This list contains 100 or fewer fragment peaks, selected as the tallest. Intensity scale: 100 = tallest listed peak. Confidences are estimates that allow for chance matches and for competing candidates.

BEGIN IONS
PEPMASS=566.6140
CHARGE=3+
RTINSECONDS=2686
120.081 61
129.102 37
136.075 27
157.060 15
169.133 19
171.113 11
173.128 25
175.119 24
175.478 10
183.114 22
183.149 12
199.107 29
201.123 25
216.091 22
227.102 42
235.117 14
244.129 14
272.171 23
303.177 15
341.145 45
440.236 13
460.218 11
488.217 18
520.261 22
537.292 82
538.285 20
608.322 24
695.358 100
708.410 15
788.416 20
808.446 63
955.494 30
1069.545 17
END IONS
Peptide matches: {"ISSDPENFLSAPHQR": "99%"}
Mods: none
Elemental formula: C73H112N22O25
Matched intensity: 70%
Bonds covered: 10 of 14
Ion assignments: {"695.358": "y6", "537.292": "y4", "808.446": "y7", "120.081": "immonium F", "341.145": "int. PEN", "227.102": "int. PE", "955.494": "y8", "199.107": "int. PE-CO", "201.123": "b2", "173.128": "a2", "608.322": "y5", "175.119": "y1", "520.261": "y4-NH3", "183.114": "b2-H2O", "1069.545": "y9", "303.177": "y2", "235.117": "int. PH", "440.236": "y3"}

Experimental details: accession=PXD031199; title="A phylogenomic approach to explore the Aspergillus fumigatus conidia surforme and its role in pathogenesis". Recorded for this sample: material: conidial surface peptides (trypsin shaving); medium: potato dextrose agar. The peptides come from proteins digested with trypsin. The data come from Q Exactive HF.